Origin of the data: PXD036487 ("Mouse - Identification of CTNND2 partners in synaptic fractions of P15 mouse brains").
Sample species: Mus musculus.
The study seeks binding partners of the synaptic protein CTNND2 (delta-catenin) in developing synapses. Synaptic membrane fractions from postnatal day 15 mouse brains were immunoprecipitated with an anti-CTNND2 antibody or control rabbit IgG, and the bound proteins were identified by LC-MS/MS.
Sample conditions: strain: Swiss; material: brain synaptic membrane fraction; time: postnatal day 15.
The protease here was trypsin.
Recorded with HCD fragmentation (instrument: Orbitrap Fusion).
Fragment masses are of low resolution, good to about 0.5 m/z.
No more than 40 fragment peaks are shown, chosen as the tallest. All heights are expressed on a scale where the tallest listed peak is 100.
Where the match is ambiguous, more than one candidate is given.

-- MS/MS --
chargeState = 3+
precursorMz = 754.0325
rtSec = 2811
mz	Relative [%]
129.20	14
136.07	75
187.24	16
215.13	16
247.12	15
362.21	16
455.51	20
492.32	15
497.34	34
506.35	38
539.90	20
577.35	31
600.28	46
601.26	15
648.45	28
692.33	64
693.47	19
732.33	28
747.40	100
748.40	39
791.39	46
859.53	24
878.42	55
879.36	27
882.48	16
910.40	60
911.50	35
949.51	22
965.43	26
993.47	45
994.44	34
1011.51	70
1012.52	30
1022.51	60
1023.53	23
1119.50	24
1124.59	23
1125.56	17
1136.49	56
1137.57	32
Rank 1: NRSELFYTLNGSSVDSQQSK (near certain, 99%)
PTMs: none; Calculated mass: 2259.0768 Da; Precursor mass error: -0.5 ppm; Backbone bonds with an ion: 12 of 19; Measured neutral mass: 2259.076 Da; Residues whose order the peaks leave open: N1-L5, S16-Q17, Q18-K20
Interpreted peaks:
- b6, 747.40
- imm(Y), 136.07
- b8, 1011.51
- y6, 692.33
- b7, 910.40
- y10, 1022.51
- y11, 1136.49
- y8, 878.42
- b5, 600.28
- y7, 791.39
- b8-H2O, 993.47
- b6 iso1, 748.40
- b8++, 506.35
- b7 iso1, 911.50
- b8-H2O iso1, 994.44
- y11 iso1, 1137.57
- y5, 577.35
- b8 iso1, 1012.52
- b11++, 648.45
- y8 iso1, 879.36
- y9, 965.43
- y11-NH3, 1119.50
- b9, 1124.59
- y10 iso1, 1023.53
- y6 iso1, 693.47
- b9 iso1, 1125.56
- a7, 882.48
- y3, 362.21
- b5 iso1, 601.26
- y1-H2O, 129.20